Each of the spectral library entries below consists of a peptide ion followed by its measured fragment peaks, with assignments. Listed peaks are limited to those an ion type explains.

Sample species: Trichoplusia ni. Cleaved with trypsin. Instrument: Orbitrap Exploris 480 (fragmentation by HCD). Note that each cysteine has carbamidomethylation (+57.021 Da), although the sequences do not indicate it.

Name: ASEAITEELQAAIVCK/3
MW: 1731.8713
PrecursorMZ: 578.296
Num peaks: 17
129.10 86 y1-H2O
147.11 29 y1
159.08 33 b2
217.08 23 internal SE
260.11 26 internal VC
270.11 45 b3-H2O
288.12 25 b3
307.14 91 y2
359.16 59 b4
360.14 37 internal TEE
406.21 73 y3
519.30 42 y4
590.33 66 y5
661.37 100 y6
772.40 35 y7-NH3
789.43 38 y7
902.51 27 y8
Confidence: very high, 99%